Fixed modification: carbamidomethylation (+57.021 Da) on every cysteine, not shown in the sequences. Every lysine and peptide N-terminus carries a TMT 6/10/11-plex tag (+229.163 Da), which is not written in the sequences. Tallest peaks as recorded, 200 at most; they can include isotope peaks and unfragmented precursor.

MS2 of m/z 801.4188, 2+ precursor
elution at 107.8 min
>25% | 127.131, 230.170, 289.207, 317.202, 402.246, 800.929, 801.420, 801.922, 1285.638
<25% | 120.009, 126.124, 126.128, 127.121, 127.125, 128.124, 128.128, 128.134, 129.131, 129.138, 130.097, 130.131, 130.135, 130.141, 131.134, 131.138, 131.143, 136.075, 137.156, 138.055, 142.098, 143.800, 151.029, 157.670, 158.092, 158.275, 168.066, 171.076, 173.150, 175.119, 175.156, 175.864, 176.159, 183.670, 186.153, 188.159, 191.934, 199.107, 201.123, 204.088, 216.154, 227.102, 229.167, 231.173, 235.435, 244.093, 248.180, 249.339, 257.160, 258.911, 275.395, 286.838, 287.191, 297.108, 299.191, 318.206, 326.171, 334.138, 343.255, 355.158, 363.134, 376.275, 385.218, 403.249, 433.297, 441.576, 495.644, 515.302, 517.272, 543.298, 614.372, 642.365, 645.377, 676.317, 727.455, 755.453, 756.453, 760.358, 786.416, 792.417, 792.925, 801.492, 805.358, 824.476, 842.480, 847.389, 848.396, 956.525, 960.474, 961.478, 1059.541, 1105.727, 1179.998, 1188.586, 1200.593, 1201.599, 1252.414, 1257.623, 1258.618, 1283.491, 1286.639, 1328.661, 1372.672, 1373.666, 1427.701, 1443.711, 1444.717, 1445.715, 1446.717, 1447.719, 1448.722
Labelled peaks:
126.124  reporter ion
126.128  reporter ion
127.121  reporter ion
127.125  reporter ion
127.131  reporter ion
128.124  reporter ion
128.128  reporter ion
128.134  reporter ion
129.131  reporter ion
129.138  reporter ion
130.131  reporter ion
130.135  reporter ion
130.141  reporter ion
131.134  reporter ion
131.138  reporter ion
131.143  reporter ion
158.092  y1-NH3
175.119  y1
199.107  internal PE-CO
201.123  internal LS
227.102  internal PE
230.170  whole tag
231.173  whole tag isotope
244.093  internal GGE
257.160  y2-NH3
289.207  a1
317.202  b1
318.206  b1 isotope
326.171  internal PEV
385.218  y4-NH3
402.246  y4
403.249  y4 isotope
515.302  a3
517.272  y5
543.298  b3
614.372  a4
642.365  b4
727.455  a5
755.453  b5
756.453  b5 isotope
760.358  y8
792.417  parent-H2O 2+
792.925  parent-H2O 2+ isotope
801.420  parent 2+
801.922  parent 2+ isotope
824.476  b6-H2O
842.480  b6
847.389  y9
848.396  y9 isotope
956.525  b8
960.474  y10
961.478  y10 isotope
1059.541  y11
1188.586  y12
1200.593  b10
1201.599  b10 isotope
1257.623  b11
1258.618  b11 isotope
1285.638  y13
1286.639  y13 isotope
1328.661  b12
Peptide call: SPEVLSGGEDGAVR
Match probability: 0.99
Modified residues: only the fixed ones
Mass error: -1.8 ppm
Protein match: THO complex subunit 6 (THOC6, Q86W42)
Location: 180-193
Observed mass: 1600.823 Da
Residues the ladder does not order: none

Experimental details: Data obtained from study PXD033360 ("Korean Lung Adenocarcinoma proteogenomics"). The sample under study is from Homo sapiens. Experimental condition: material: lung tissue; clinical group: never-smoker lung adenocarcinoma without EGFR or ALK alteration; extract: tryptic peptides, high-pH reversed-phase fraction, global proteome; fraction: 10. The proteins underwent trypsin digestion. The instrument in this experiment was Q Exactive; ions were fragmented by HCD.